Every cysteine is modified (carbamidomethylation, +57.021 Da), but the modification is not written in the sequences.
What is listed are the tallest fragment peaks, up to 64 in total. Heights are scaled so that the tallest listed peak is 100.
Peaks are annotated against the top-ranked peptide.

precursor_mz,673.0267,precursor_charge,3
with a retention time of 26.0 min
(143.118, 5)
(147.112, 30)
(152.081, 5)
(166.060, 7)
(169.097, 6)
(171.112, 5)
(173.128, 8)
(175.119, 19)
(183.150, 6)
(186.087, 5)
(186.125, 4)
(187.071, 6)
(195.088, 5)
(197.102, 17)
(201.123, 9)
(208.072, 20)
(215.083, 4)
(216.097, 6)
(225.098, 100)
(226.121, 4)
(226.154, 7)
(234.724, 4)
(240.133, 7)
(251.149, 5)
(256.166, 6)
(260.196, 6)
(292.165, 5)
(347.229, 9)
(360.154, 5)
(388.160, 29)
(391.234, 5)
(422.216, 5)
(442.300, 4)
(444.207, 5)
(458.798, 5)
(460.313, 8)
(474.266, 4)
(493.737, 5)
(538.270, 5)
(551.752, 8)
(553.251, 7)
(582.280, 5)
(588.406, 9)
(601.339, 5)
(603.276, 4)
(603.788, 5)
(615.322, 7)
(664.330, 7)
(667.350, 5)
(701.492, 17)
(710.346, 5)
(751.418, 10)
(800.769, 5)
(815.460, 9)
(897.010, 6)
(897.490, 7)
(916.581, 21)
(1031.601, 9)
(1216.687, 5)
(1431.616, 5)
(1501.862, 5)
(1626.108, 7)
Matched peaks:
147.112 → y1 +K
260.196 → y2 +I
347.229 → y3 +S
460.313 → y4 +L
588.406 → y5 +K
701.492 → y6 +I
916.581 → y8 +SQ
458.798 → y8²⁺
1031.601 → y9 +D
1216.687 → y11 +NA
751.418 → y14²⁺ +VGE
815.460 → y15²⁺ +K
225.098 → b2 +SH
388.160 → b3 +Y
615.322 → b5 +KV
493.737 → b9²⁺
442.300 → y4-H2O
197.102 → a2
667.350 → parent-NH3³⁺
173.128 → internal LS-CO
186.087 → internal NA
187.071 → internal GE
201.123 → internal LS
216.097 → internal SQ
292.165 → internal YK
391.234 → internal YKV
444.207 → internal DSQI
First choice: SHYKVGENADSQIKLSIK [99%]
Error: -2.8 ppm | Backbone bonds with an ion: 13 of 17 | Source protein: Histone H1.0 (H1-0, P07305) | Observed mass: 2016.058 Da

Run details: The sample under study is from Homo sapiens. For digestion, trypsin was used. Ions fragmented via HCD.